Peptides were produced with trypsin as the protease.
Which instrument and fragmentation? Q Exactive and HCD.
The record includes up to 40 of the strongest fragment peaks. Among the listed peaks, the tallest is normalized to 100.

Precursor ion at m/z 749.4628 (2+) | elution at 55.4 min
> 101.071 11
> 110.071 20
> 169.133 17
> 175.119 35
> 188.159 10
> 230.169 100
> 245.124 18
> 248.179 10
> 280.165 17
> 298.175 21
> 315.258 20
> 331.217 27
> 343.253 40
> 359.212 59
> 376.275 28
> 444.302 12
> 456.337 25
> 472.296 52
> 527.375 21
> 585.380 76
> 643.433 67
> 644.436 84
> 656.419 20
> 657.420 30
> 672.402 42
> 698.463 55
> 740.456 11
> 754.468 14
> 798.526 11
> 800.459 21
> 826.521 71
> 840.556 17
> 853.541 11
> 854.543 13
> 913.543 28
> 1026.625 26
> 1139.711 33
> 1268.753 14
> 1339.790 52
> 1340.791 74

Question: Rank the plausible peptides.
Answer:
- [TMT6plex]-ELLLQPVTISR - 0.99

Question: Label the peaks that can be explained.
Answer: y_1 (175.12), y_6 (672.40), y_7 (800.46), y_8 (913.54), y_9 (1026.63), y_10 (1139.71), b_1 (359.21), b_2 (472.30), b_3 (585.38), b_4 (698.46), b_5 (826.52), y_2-NH3 (245.12), a_1 (331.22), a_2 (444.30), a_5 (798.53), precursor-H2O++ (740.46), PVT-H2O internal (280.17), PVT internal (298.18), imm Q (101.07), whole tag (230.17)

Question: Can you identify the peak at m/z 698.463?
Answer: The peak at m/z 698.463 is assigned to b_4, which represents the first 4 residues (ELLL), charge 1+.

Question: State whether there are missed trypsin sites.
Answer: No, none.